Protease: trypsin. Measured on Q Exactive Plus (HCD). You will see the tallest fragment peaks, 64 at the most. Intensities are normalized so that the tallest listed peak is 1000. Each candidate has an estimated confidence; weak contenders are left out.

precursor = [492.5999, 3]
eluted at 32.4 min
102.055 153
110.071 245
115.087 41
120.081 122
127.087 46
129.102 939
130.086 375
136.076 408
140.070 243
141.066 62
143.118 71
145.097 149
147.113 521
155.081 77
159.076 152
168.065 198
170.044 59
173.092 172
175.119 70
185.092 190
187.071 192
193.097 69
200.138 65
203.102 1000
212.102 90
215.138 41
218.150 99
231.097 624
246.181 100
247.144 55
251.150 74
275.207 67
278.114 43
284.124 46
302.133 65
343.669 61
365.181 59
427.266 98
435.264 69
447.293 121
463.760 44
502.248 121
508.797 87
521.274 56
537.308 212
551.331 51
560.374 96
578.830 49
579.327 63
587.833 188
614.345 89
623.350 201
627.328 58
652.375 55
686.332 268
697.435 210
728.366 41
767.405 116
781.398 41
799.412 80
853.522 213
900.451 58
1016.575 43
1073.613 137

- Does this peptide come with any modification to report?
  No.

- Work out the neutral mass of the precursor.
  First m/z − 1.00728, then × 3: 1474.778 Da.

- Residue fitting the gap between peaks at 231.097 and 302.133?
  The distance between the peaks is 71.036, which fits the residue mass of alanine (A), 71.037.

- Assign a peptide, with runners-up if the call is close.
  TEATGYGVHLTAKK
P(correct): 0.99

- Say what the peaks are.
  147.11 y1 +K
275.21 y2 +K
447.29 y4 +TA
560.37 y5 +L
697.44 y6 +H
853.52 y8 +GV
427.27 y8(2+)
1016.58 y9 +Y
508.80 y9(2+)
1073.61 y10 +G
537.31 y10(2+)
587.83 y11(2+) +T
623.35 y12(2+) +A
231.10 b2 +TE
302.13 b3 +A
129.10 y1-H2O
130.09 y1-NH3
578.83 y11-H2O(2+)
614.35 y12-H2O(2+)
284.12 b3-H2O
203.10 a2
141.07 TG-H2O internal
145.10 AT-CO internal
155.08 AT-H2O internal
159.08 TG internal
173.09 AT internal
200.14 AK internal
215.14 LT internal
251.15 HL internal
278.11 GYG internal
102.06 imm. E
110.07 imm. H
136.08 imm. Y
579.33 y11-H2O(2+) 13C

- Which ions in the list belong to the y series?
  y1, y2, y4, y5, y6, y8, y9, y10, y11 and y12.